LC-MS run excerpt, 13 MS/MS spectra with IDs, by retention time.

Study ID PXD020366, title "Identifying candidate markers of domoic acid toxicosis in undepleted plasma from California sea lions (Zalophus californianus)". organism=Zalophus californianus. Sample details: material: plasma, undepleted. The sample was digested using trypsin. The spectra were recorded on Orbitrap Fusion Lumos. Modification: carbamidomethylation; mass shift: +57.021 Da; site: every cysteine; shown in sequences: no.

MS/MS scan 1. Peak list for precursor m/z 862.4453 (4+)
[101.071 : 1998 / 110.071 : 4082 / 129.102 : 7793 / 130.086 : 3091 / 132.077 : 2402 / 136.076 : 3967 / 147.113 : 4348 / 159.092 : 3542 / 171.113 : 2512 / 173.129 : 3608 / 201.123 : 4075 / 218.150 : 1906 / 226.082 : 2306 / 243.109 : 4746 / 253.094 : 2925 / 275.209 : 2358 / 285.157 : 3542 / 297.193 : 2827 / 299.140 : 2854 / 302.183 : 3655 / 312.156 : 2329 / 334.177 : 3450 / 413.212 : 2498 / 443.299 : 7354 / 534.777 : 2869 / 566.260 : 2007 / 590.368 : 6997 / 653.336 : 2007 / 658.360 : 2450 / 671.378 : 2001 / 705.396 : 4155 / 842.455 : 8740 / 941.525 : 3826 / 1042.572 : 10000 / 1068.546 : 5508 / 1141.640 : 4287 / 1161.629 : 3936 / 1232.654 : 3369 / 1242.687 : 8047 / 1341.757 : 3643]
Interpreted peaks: 101.071 (Imm-Q), 110.071 (Imm-H), 129.102 (y1-H2O), 130.086 (y1-NH3), 147.113 (y1), 171.113 (b2), 173.129 (TV-CO internal), 201.123 (TV internal), 243.109 (NQ internal), 253.094 (HD internal), 275.209 (y2), 285.157 (b3), 297.193 (PAK internal), 413.212 (b4), 443.299 (y4), 590.368 (y5), 671.378 (y12²⁺), 705.396 (y6), 842.455 (y7), 941.525 (y8), 1042.572 (y9), 1141.640 (y10), 1242.687 (y11), 1341.757 (y12)
Best candidate: LGNQETVVLEAHDLNQNTEVTVTVHDFPAKK
P(correct): 0.90
Elemental formula: C150H240N42O51
Monoisotopic mass: 3445.7478 Da
Precursor mass error: +1.3 ppm
Stretches of unproven order: L1-G2, E5-E19, P28-A29

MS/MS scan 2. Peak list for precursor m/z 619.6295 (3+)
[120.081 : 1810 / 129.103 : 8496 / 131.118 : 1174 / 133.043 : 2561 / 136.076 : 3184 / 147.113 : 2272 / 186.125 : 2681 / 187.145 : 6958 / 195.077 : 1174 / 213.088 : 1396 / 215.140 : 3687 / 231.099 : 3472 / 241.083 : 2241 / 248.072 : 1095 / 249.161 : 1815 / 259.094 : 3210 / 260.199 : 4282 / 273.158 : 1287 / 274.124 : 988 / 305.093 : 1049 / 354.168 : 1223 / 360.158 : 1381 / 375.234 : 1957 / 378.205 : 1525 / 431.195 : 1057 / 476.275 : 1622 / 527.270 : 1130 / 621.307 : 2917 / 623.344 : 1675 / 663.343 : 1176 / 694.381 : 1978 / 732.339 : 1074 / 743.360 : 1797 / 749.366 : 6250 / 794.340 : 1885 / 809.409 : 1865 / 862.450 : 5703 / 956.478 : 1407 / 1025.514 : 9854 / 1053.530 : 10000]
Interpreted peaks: 120.081 (Imm-F), 129.103 (y1-H2O), 133.043 (Imm-C(cam)), 147.113 (y1), 231.099 (a2), 241.083 (b2-H2O), 259.094 (b2), 260.199 (y2), 273.158 (SGK internal), 305.093 (CSG internal), 354.168 (b3-H2O), 360.158 (PFD internal), 431.195 (PFDA internal), 476.275 (y4), 527.270 (y9²⁺), 623.344 (y5), 663.343 (y12²⁺), 694.381 (y6), 743.360 (y13²⁺), 809.409 (y7), 956.478 (y8), 1053.530 (y9)
Best candidate: EELCSGKPFDAFTDLK
P(correct): 0.99
Elemental formula: C82H125N19O28S
Monoisotopic mass: 1855.8662 Da
Precursor mass error: +0.2 ppm
Stretches of unproven order: S5-K7, T13-D14

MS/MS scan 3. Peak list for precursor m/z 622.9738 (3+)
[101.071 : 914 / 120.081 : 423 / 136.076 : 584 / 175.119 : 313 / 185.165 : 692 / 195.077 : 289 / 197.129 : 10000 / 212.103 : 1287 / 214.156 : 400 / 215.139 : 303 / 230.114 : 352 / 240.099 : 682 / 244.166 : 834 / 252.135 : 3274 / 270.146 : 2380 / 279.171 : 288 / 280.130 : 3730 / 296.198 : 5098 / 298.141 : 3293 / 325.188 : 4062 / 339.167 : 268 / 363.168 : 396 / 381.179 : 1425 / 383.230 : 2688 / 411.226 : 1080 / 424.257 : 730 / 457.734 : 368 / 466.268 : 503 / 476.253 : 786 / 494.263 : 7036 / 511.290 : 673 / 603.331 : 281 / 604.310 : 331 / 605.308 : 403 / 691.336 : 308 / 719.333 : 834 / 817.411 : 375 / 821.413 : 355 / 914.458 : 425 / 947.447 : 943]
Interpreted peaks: 120.081 (Imm-F), 136.076 (Imm-Y), 244.166 (y2), 691.336 (a6), 719.333 (b6), 821.413 (y7), 947.447 (b8)
Best candidate: RPCFSALDVDEAYVPK
P(correct): 0.90
Elemental formula: C83H127N21O26S
Monoisotopic mass: 1865.8982 Da
Precursor mass error: +0.7 ppm
Stretches of unproven order: R1-A6, L7-D8, D10-V14, P15-K16

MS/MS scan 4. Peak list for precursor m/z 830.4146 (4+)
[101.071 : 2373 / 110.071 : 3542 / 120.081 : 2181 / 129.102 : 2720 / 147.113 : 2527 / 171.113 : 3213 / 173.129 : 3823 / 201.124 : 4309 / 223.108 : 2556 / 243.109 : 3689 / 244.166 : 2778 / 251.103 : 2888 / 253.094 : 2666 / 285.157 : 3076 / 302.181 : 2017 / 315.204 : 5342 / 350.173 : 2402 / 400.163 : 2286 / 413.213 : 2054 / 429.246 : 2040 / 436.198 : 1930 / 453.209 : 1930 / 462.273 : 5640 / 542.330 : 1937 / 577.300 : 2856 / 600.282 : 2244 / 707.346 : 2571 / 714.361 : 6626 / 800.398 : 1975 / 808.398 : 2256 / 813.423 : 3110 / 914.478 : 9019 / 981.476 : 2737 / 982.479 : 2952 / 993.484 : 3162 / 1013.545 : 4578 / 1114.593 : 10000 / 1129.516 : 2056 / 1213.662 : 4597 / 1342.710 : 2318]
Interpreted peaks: 101.071 (Imm-Q), 110.071 (Imm-H), 120.081 (Imm-F), 129.102 (y1-H2O), 147.113 (y1), 171.113 (b2), 201.124 (y2-NH3), 243.109 (NQ internal), 253.094 (HD internal), 285.157 (b3), 315.204 (y3), 400.163 (HDF internal), 413.213 (b4), 453.209 (TVHD internal), 462.273 (y4), 577.300 (y5), 714.361 (y6), 813.423 (y7), 914.478 (y8), 1013.545 (y9), 1114.593 (y10), 1213.662 (y11), 1342.710 (y12)
Best candidate: LGNQETVVLEAHDLNQNTEVTVTVHDFPAK
P(correct): 0.90
Elemental formula: C144H228N40O50
Monoisotopic mass: 3317.6528 Da
Precursor mass error: -7.1 ppm
Stretches of unproven order: L1-G2, E5-T18, P28-A29

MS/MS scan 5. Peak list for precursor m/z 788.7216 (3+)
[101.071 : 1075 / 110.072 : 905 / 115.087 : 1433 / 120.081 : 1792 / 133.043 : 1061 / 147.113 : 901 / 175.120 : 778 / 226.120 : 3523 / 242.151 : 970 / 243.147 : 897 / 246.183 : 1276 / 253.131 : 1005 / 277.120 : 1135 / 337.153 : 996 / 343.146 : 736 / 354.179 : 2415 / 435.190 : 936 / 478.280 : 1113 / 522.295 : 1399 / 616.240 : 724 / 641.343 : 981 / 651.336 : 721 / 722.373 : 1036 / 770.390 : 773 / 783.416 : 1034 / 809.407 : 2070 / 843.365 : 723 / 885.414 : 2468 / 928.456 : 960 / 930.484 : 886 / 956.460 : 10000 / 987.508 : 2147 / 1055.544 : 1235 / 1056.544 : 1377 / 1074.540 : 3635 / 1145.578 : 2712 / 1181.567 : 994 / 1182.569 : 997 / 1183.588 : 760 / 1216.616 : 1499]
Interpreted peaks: 101.071 (Imm-Q), 110.072 (Imm-H), 120.081 (Imm-F), 147.113 (y1), 226.120 (PQ internal), 242.151 (b2), 246.183 (y2), 277.120 (EF internal), 354.179 (PQQ internal), 435.190 (FSAE internal), 478.280 (b4), 522.295 (y4), 641.343 (b5), 651.336 (y5), 722.373 (y6), 770.390 (b6), 809.407 (y7), 885.414 (b7), 928.456 (a8), 956.460 (b8), 1055.544 (y9), 1056.544 (y9 13C), 1181.567 (b10), 1182.569 (b10 13C)
Best candidate: IQVHYEDAPQQVFSAEFEVK
P(correct): 0.99
Elemental formula: C108H158N26O34
Monoisotopic mass: 2363.1434 Da
Precursor mass error: -0.2 ppm
Stretches of unproven order: I1-Q2, V3-H4, P9-Q10, V12-F13, F17-E18

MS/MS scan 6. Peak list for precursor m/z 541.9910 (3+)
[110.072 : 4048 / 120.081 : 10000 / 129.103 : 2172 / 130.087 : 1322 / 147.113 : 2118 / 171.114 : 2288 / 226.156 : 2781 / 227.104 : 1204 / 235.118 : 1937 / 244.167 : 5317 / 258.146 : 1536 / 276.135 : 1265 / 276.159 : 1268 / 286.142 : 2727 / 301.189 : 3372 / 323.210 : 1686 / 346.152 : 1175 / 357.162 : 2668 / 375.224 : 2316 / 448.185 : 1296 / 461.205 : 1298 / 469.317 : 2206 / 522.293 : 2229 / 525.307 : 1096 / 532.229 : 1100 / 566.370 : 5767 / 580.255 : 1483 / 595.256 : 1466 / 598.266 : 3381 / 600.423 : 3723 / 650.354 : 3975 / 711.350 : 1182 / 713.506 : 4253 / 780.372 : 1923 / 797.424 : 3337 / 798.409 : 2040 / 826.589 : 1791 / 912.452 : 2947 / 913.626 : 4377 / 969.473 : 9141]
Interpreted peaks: 110.072 (Imm-H), 129.103 (y1-H2O), 130.087 (y1-NH3), 147.113 (y1), 235.118 (b2), 244.167 (y4²⁺), 346.152 (b3-H2O), 461.205 (PEYA internal), 580.255 (b5-H2O), 598.266 (b5), 600.423 (y5), 711.350 (b6), 713.506 (y6), 780.372 (b7-H2O), 826.589 (y7), 913.626 (y8)
Best candidate: HPEYAISLLLRLAK
P(correct): 0.99
Elemental formula: C76H126N20O19
Monoisotopic mass: 1622.9508 Da
Precursor mass error: +0.2 ppm
Stretches of unproven order: H1-P2, E3-A5, R11-A13

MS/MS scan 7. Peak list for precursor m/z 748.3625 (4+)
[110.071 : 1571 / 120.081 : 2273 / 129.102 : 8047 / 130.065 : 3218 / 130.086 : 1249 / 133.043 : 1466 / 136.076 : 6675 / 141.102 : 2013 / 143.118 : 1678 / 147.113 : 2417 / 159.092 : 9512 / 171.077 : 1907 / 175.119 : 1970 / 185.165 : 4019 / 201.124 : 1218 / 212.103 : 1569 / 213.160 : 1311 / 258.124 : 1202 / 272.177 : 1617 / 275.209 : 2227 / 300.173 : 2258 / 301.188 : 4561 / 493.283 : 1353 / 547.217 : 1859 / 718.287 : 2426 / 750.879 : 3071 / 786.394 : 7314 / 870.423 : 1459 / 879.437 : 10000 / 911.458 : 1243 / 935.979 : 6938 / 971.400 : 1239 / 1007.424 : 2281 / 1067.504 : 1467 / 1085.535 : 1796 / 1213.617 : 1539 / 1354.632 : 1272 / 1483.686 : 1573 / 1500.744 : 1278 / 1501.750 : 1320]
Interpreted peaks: 129.102 (y1-H2O), 130.086 (y1-NH3), 136.076 (Imm-Y), 147.113 (y1), 159.092 (Imm-W), 171.077 (b2-H2O), 212.103 (PN internal), 258.124 (WA internal), 272.177 (IW-CO internal), 275.209 (y2), 300.173 (IW internal), 493.283 (y4), 547.217 (PNGYD internal), 750.879 (y11²⁺), 786.394 (y12²⁺), 870.423 (y13-H2O²⁺), 879.437 (y13²⁺), 935.979 (y14²⁺), 1213.617 (y9), 1500.744 (y11), 1501.750 (y11 13C)
Best candidate: TSTPNGYDNGIIWATWQSRWYSMKK
P(correct): 0.90
Elemental formula: C136H196N36O39S
Monoisotopic mass: 2989.4181 Da
Precursor mass error: +0.9 ppm
Stretches of unproven order: T1-I11, T15-W16, Q17-Y21, S22-M23

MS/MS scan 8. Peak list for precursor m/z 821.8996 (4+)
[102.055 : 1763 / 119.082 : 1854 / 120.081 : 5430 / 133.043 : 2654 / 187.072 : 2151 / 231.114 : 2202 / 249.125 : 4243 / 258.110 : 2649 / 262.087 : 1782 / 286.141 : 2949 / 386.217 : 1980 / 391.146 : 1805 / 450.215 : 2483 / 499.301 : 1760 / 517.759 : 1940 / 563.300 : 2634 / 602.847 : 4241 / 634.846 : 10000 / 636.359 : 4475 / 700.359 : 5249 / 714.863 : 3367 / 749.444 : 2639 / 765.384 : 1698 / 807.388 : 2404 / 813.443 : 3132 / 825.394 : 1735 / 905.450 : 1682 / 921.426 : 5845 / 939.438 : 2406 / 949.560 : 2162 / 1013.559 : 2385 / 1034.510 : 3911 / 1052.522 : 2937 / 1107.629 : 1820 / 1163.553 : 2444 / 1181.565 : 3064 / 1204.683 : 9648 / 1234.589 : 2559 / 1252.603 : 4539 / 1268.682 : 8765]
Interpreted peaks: 102.055 (a1), 120.081 (Imm-F), 133.043 (Imm-C(cam)), 187.072 (DA internal), 249.125 (a2), 258.110 (DAA internal), 262.087 (TC internal), 286.141 (AVD internal), 386.217 (y4-CH4SO), 450.215 (y4), 499.301 (y5-CH4SO), 517.759 (b10-H2O²⁺), 563.300 (y5), 602.847 (y12-CH4SO²⁺), 634.846 (y12²⁺), 636.359 (y6-CH4SO), 700.359 (y6), 714.863 (y13²⁺), 749.444 (y7-CH4SO), 765.384 (y14²⁺), 807.388 (b8-H2O), 813.443 (y7), 825.394 (b8), 921.426 (b9-H2O), 939.438 (b9), 949.560 (y9-CH4SO), 1013.559 (y9), 1034.510 (b10-H2O), 1052.522 (b10), 1107.629 (y11-CH4SO), 1163.553 (b11-H2O), 1181.565 (b11), 1204.683 (y12-CH4SO), 1234.589 (b12-H2O), 1252.603 (b12), 1268.682 (y12)
Best candidate: EFGSPHGINLEAVDAAFTCPGTSLLHIM(ox)AGR
P(correct): 0.90
Elemental formula: C143H222N40O45S2
Monoisotopic mass: 3283.5754 Da
Precursor mass error: -1.9 ppm
Stretches of unproven order: E1-I8, V13-F17, P20-T22, S23-L24, M28-R31

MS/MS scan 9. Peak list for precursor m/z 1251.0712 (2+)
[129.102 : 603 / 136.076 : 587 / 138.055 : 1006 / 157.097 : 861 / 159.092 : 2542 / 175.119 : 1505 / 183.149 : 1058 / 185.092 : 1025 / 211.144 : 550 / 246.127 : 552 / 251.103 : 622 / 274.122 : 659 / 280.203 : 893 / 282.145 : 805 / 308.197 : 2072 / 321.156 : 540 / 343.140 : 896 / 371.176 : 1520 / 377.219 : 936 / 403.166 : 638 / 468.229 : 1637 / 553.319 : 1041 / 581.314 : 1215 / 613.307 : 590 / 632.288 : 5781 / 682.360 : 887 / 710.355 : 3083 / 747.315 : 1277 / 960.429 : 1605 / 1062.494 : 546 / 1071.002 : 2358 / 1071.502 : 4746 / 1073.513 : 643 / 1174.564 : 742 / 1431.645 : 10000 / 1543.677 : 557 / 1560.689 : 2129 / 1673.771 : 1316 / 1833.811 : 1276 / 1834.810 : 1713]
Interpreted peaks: 136.076 (Imm-Y), 157.097 (SP-CO internal), 159.092 (Imm-W), 175.119 (y1), 183.149 (PI-CO internal), 185.092 (SP internal), 211.144 (PI internal), 246.127 (a2), 274.122 (b2), 282.145 (SPP internal), 308.197 (PPI internal), 321.156 (y2-NH3), 343.140 (b3-H2O), 371.176 (PIC internal), 403.166 (CLE internal), 468.229 (PPIC internal), 581.314 (PPICL internal), 613.307 (PICLE internal), 632.288 (y4), 710.355 (PPICLE internal), 747.315 (y5), 960.429 (y7), 1062.494 (y17-NH3²⁺), 1071.002 (y17²⁺), 1071.502 (y17²⁺ 13C), 1073.513 (y8), 1174.564 (y9), 1431.645 (y11), 1560.689 (y12), 1673.771 (y13), 1833.811 (y14), 1834.810 (y14 13C)
Best candidate: WSSPPICLEPCTINVDYMYR
P(correct): 0.99
Elemental formula: C111H165N27O33S3
Monoisotopic mass: 2500.1225 Da
Precursor mass error: +2.1 ppm
Stretches of unproven order: W1-S2, P4-I6, P10-C11, N14-V15, Y17-Y19

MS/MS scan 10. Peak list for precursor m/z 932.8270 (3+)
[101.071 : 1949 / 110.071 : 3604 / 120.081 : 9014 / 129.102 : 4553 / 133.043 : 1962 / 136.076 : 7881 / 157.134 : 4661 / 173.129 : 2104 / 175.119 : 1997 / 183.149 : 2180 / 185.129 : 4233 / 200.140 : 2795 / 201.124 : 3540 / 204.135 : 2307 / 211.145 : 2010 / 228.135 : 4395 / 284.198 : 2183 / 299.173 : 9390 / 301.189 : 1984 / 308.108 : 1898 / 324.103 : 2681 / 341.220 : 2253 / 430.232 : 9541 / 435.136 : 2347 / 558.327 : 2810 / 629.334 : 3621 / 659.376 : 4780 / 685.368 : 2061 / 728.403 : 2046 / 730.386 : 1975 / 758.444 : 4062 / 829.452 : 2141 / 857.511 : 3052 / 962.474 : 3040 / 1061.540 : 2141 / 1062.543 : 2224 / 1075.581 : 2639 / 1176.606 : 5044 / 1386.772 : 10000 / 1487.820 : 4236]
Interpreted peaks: 101.071 (Imm-Q), 120.081 (Imm-F), 129.102 (y1-H2O), 133.043 (Imm-C(cam)), 136.076 (Imm-Y), 157.134 (a2), 173.129 (LS-CO internal), 183.149 (PL-CO internal), 185.129 (b2), 200.140 (LN-CO internal), 201.124 (LS internal), 204.135 (y2), 211.145 (PL internal), 228.135 (LN internal), 299.173 (b3), 308.108 (CF internal), 324.103 (YC internal), 341.220 (LNL internal), 430.232 (y4), 558.327 (y5), 629.334 (PLTSMV internal), 659.376 (y6), 758.444 (y7), 857.511 (y8), 1075.581 (y10), 1386.772 (y13), 1487.820 (y14)
Best candidate: ALNLSLQYCFVTPLTSMVVTKPEGK
P(correct): 0.99
Elemental formula: C126H206N30O37S2
Monoisotopic mass: 2795.4602 Da
Precursor mass error: -0.4 ppm
Stretches of unproven order: A1-L2, L4-V11, P13-T15, S16-M17, P22-E23, G24-K25

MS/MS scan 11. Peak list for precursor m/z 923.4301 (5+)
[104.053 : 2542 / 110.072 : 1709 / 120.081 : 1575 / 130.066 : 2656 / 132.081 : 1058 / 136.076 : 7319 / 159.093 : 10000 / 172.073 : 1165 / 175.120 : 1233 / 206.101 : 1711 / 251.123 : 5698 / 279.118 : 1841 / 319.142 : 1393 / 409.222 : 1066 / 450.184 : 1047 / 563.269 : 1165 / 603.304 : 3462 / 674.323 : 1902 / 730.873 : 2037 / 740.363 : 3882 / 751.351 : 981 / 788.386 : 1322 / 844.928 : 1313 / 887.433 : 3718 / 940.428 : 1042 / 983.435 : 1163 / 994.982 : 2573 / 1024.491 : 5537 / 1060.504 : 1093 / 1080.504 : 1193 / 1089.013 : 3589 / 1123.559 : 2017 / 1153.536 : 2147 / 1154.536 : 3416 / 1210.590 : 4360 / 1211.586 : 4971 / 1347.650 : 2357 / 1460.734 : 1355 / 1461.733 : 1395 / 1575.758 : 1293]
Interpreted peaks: 104.053 (Imm-M), 110.072 (Imm-H), 120.081 (Imm-F), 136.076 (Imm-Y), 159.093 (Imm-W), 172.073 (GN internal), 175.120 (y1), 251.123 (a2), 279.118 (b2), 319.142 (FGN internal), 409.222 (y3), 450.184 (b4), 563.269 (b5), 603.304 (y5), 730.873 (y12²⁺), 740.363 (y6), 751.351 (b14²⁺), 788.386 (y13²⁺), 844.928 (y14²⁺), 887.433 (y7), 994.982 (y17²⁺), 1024.491 (y8), 1060.504 (y18²⁺), 1080.504 (y19-NH3²⁺), 1089.013 (y19²⁺), 1123.559 (y9), 1153.536 (b20²⁺), 1154.536 (y20²⁺), 1210.590 (y10), 1211.586 (y10 13C), 1347.650 (y11), 1460.734 (y12), 1461.733 (y12 13C), 1575.758 (y13)
Best candidate: MFGNLQGLTMHVGDEVNWYLMGMGNEIDLHSVHFHGHSFR
P(correct): 0.99
Elemental formula: C205H298N58O57S4
Monoisotopic mass: 4612.1086 Da
Precursor mass error: +1.2 ppm
Stretches of unproven order: M1-F2, G3-N4, Q6-D14, E15-L20, G24-E26, G36-H37, S38-F39

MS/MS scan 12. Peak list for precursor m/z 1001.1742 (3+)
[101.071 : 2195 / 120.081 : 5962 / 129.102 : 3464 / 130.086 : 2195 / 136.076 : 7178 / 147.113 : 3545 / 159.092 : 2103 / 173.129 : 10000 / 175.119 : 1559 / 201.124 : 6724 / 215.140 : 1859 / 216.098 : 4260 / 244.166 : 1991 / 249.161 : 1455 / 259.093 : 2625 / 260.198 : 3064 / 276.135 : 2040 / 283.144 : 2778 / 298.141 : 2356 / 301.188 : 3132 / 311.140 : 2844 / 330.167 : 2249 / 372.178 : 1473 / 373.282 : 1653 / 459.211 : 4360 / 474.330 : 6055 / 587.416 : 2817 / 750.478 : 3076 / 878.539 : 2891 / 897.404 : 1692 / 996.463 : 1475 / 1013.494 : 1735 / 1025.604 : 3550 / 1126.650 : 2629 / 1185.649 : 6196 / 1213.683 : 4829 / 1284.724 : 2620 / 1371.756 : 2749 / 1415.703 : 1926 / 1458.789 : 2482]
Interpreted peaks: 101.071 (Imm-Q), 120.081 (Imm-F), 129.102 (y1-H2O), 130.086 (y1-NH3), 136.076 (Imm-Y), 147.113 (y1), 173.129 (a2), 201.124 (b2), 215.140 (IT internal), 216.098 (SQ internal), 259.093 (EE internal), 260.198 (y2), 276.135 (FQ internal), 330.167 (b3), 372.178 (IEE internal), 373.282 (y3), 459.211 (b4), 474.330 (y4), 587.416 (y5), 750.478 (y6), 878.539 (y7), 897.404 (b8-NH3), 996.463 (b9-NH3), 1013.494 (b9), 1025.604 (y8), 1126.650 (y9), 1213.683 (y10), 1284.724 (y11), 1371.756 (y12), 1458.789 (y13)
Best candidate: SIEELNNNVESVSQSSASTFQYITLLK
P(correct): 0.99
Elemental formula: C130H209N33O48
Monoisotopic mass: 3000.4928 Da
Precursor mass error: +2.7 ppm
Stretches of unproven order: S1-I2, L5-V9, E10-Q14

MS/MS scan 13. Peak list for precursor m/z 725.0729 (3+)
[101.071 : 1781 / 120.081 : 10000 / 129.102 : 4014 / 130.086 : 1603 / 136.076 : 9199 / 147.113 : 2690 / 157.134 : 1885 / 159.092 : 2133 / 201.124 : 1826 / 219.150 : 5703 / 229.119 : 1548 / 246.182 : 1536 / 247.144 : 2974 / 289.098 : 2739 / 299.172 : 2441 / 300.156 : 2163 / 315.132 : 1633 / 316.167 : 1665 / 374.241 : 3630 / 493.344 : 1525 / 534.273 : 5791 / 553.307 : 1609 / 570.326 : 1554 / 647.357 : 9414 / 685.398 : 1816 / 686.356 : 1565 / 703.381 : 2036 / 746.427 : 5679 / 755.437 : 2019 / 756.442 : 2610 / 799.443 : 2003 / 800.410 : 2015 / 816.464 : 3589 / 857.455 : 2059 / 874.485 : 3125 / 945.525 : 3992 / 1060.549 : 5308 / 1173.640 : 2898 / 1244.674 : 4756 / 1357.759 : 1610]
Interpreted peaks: 101.071 (Imm-Q), 120.081 (Imm-F), 129.102 (y1-H2O), 130.086 (y1-NH3), 147.113 (y1), 201.124 (SL internal), 219.150 (a2), 229.119 (ID internal), 246.182 (y2), 247.144 (b2), 289.098 (CGA internal), 299.172 (ANL internal), 300.156 (AID internal), 315.132 (DAQ internal), 316.167 (b3-H2O), 374.241 (y4), 534.273 (y5), 647.357 (y6), 686.356 (b7-NH3), 703.381 (b7), 746.427 (y7), 799.443 (b8-NH3), 816.464 (b8), 857.455 (y8-NH3), 874.485 (y8), 945.525 (y9), 1060.549 (y10), 1173.640 (y11), 1244.674 (y12), 1357.759 (y13)
Best candidate: VFSLAANLIAIDAQVLCGAVK
P(correct): 0.99
Elemental formula: C98H165N25O28S
Monoisotopic mass: 2172.1977 Da
Precursor mass error: -0.4 ppm
Stretches of unproven order: V1-F2, S3-N7, G18-A19